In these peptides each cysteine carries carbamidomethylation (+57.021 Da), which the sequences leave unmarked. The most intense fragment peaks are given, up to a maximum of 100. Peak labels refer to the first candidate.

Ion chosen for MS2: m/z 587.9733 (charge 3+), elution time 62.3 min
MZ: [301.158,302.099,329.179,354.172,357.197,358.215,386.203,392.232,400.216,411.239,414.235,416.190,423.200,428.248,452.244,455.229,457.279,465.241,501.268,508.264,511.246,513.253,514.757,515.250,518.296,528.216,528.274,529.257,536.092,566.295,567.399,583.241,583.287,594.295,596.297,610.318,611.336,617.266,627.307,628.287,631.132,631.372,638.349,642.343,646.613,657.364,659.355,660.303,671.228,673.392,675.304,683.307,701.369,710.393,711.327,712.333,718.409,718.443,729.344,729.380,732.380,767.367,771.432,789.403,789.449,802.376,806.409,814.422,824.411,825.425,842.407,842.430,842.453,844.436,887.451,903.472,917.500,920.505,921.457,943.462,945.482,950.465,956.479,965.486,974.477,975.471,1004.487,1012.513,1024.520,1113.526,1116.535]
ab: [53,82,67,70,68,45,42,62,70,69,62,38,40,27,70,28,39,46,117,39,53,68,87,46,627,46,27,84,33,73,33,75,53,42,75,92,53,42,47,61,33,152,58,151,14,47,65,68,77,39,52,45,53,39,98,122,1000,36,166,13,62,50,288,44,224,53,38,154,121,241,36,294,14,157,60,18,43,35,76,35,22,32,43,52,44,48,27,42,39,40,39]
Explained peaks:
518.30: y5
631.37: y6 +L
718.41: y7 +S
789.45: y8 +A
920.51: y9 +M
610.32: y12 2+ +GEL
329.18: b3 +EAK
428.25: b4 +V
729.34: b7 +DGE
842.43: b8 +L
501.27: y5-NH3
771.43: y8-H2O
903.47: y9-NH3
711.33: b7-H2O
824.41: b8-H2O
1113.53: b11-H2O
302.10: DGE internal
400.22: KVDG internal
414.24: AKVD internal
Putative IDs:
1) EAKVDGELMASLGNSIK (99%)
PTMs: none
Formula: C74H128N20O27S
Error: +0.1 ppm
Cleavages seen: 9 of 16
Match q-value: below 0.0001
Organism: Flavobacterium johnsoniae
Observed mass: 1760.898 Da
Order not fixed by the main ion series: E1-K3, G6-E7, G13-K17

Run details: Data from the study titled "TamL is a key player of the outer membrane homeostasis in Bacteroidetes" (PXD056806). The sample comes from Flavobacterium johnsoniae. Conditions of this sample: medium: CYE medium. The peptides result from digestion with trypsin. MS used: timsTOF Pro.